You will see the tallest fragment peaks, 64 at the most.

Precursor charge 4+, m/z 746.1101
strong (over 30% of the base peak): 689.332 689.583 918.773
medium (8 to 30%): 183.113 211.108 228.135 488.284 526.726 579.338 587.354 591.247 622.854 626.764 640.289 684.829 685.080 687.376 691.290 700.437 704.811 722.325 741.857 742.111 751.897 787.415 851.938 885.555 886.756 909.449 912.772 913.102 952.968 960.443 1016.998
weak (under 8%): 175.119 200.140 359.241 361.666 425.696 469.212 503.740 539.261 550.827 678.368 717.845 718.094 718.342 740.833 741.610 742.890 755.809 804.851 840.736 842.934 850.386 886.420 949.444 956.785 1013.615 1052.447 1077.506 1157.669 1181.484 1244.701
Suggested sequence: LNPHRESDGASDEAEESGSQGKLVEALR
Certainty: 0.99
PTMs: none; Molecular formula: C121H197N39O49; Calculated monoisotopic mass: 2980.4122 Da; Precursor error: -0.3 ppm; Intensity explained: 79%; Taxon: Homo sapiens; Measured neutral mass: 2980.411 Da; Order not shown by the fragments: R5-D8, G21-K22, A26-L27
Ions assigned: 175.119 (y1), 200.140 (a2), 211.108 (b2-NH3), 228.135 (b2), 359.241 (y3), 488.284 (y4), 503.740 (b9++), 539.261 (b10++), 550.827 (y10++), 579.338 (y11++), 587.354 (y5), 622.854 (y12++), 640.289 (b12++), 678.368 (y13-H2O++), 687.376 (y13++), 689.332 (y26++++), 689.583 (y26++++ isotope), 700.437 (y6), 704.811 (b13++), 717.845 (y27++++), 718.094 (y27++++ isotope), 718.342 (y27++++ 2nd isotope), 722.325 (internal-PHRESD), 741.610 (p-H2O++++), 741.857 (p-NH3++++), 742.111 (p-NH3++++ isotope), 742.890 (y14-H2O++), 751.897 (y14++), 787.415 (y15++), 804.851 (b15++), 840.736 (y24+++), 842.934 (y16-H2O++), 851.938 (y16++), 885.555 (y8), 886.420 (y25+++), 886.756 (y25+++ isotope), 909.449 (y17++), 918.773 (y26+++), 949.444 (b8), 952.968 (y18++), 956.785 (y27+++), 1013.615 (y9), 1016.998 (y20++), 1077.506 (b10), 1157.669 (y11), 1244.701 (y12)

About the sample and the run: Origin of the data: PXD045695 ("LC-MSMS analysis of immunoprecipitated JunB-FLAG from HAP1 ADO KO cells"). Sample origin: Homo sapiens. The study asks whether N-terminal cysteine proteins are acetylated by NatA or oxidised by the oxygen-sensing enzyme ADO. Here, FLAG-tagged JunB was immunoprecipitated from ADO knockout HAP1 cells treated with control siRNA or siRNA against NAA10 or NAA20, with two biological replicates each. The JunB N-terminal acetylation status was then determined by LC-MS/MS. Sample details: strain: HAP1; material: cells; genotype: ADO knockout, transfected with JUNB-FLAG plasmid; health: chronic myelogenous leukemia derived cell line; treatment: non-targeting control siRNA; dose: 25 nM siRNA; medium: IMDM; extract: JUNB-FLAG immunoprecipitation (Flag-Trap), Arg-C digest. Instrument: Orbitrap Eclipse (fragmentation by HCD).